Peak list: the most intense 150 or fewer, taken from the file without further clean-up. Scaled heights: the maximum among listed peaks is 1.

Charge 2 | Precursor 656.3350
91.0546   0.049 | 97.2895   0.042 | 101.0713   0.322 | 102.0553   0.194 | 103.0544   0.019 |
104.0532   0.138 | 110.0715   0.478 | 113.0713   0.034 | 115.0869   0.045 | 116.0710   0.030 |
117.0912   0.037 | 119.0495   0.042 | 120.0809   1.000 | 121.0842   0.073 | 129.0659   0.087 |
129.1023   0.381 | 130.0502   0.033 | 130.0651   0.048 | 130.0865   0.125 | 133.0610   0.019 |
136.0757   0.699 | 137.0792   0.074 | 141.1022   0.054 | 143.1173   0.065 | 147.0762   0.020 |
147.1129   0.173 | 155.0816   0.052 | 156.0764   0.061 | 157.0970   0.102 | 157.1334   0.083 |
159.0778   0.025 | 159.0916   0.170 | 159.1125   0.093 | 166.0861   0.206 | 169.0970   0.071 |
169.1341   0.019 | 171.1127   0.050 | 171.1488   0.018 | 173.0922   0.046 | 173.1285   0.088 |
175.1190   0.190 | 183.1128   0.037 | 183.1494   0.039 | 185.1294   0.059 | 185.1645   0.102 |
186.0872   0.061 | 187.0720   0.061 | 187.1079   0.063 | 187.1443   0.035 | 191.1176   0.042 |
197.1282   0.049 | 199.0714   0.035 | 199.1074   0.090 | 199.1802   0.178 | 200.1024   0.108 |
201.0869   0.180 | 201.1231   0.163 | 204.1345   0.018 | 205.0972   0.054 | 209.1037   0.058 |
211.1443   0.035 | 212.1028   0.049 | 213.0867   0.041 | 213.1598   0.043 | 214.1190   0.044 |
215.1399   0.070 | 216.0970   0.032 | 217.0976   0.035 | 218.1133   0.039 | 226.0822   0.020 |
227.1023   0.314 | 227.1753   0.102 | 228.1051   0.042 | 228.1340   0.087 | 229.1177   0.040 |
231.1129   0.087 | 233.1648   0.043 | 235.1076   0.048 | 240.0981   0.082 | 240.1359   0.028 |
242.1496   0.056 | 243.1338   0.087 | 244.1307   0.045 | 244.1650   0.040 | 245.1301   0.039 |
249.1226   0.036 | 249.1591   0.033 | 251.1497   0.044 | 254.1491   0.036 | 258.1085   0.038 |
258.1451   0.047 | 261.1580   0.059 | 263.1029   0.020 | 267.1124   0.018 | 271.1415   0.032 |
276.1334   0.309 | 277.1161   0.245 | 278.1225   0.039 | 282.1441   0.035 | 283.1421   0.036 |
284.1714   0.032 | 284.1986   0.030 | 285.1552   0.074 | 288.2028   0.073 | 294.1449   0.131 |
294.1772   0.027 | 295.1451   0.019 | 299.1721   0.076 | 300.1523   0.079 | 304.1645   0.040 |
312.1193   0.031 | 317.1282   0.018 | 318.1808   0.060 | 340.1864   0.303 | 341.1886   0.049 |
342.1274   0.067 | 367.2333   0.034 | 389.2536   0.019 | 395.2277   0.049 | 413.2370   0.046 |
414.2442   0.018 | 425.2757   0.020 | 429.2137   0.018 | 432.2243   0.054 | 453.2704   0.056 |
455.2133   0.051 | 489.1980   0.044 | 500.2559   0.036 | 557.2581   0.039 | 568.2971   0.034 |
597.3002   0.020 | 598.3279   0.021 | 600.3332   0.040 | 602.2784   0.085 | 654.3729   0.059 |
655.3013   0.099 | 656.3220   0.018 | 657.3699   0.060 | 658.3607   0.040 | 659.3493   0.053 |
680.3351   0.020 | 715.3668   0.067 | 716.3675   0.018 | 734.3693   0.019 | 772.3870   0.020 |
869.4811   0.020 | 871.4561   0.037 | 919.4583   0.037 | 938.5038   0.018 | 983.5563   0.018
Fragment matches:
101.0713	Q immonium
102.0553	E immonium
120.0809	F immonium
121.0842	F immonium 13C
166.0861	y1+
235.1076	a2+
263.1029	b2+
276.1334	y2-H2O+
277.1161	y2-NH3+
278.1225	y2-NH3+ 13C
294.1449	y2+
295.1451	y2+ 13C
432.2243	y4-H2O+
489.1980	b4+
597.3002	y5+
602.2784	b5+
715.3668	b6+
716.3675	b6+ 13C
919.4583	b8+
Candidate: FDPELLFGVQF
ID confidence: probable
Alternatives: nothing close
Mods: none
Molecular formula: C65H90N12O17
Calculated monoisotopic mass: 1310.6547 Da
Matched intensity: 25%
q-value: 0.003
Precursor neutral mass: 1310.655 Da

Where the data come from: The origin of the sample is Homo sapiens. Conditions of this sample: material: cerebral thrombus; clinical group: acute ischemic stroke with large vessel occlusion; treatment: mechanical thrombectomy; extract: gel portion 130-40 kDa, in-gel tryptic digest. The sample was digested using trypsin. The spectra come from Q Exactive, and fragmentation was by HCD.